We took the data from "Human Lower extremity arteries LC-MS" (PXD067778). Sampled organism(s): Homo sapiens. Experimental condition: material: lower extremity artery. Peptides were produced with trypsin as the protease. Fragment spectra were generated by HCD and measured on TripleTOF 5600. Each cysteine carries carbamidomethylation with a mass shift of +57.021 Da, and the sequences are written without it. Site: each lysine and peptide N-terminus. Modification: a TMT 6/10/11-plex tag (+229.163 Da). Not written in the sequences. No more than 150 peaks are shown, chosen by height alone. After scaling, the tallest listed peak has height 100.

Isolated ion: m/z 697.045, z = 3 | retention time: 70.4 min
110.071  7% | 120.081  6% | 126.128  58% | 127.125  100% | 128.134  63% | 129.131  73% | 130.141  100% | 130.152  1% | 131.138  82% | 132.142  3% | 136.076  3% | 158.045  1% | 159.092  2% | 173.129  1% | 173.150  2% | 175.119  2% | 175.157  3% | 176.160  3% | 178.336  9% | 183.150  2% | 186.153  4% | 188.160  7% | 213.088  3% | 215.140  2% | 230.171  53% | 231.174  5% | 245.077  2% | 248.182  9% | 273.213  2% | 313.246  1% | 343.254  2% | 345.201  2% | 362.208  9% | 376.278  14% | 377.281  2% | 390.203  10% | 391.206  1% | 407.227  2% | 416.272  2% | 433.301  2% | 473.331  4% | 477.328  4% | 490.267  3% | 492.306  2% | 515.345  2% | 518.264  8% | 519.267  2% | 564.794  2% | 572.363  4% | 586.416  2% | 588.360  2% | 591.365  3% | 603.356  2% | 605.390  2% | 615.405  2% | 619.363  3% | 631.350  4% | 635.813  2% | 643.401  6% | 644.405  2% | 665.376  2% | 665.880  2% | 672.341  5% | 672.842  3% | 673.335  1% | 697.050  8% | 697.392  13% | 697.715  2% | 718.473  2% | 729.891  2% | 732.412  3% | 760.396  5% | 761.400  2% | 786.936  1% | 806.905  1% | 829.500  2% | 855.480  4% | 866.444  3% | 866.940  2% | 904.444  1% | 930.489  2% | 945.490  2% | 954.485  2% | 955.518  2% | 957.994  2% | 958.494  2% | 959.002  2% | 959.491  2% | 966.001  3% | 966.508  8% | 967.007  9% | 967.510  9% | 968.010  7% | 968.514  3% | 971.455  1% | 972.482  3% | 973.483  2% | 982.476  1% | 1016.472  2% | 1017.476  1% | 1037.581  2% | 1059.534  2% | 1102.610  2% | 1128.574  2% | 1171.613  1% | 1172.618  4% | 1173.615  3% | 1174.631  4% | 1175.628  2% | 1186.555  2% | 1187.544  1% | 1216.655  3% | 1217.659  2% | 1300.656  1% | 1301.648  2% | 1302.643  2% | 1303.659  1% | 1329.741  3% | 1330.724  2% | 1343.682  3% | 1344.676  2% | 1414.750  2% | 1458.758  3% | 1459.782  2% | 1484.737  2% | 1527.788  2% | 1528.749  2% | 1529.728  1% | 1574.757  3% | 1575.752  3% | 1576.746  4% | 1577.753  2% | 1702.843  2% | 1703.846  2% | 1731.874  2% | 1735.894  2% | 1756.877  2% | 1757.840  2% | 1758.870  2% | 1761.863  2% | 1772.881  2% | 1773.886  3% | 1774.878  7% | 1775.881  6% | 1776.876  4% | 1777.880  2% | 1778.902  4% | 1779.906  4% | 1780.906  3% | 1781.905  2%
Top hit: none found
Neutral mass: 2088.113 Da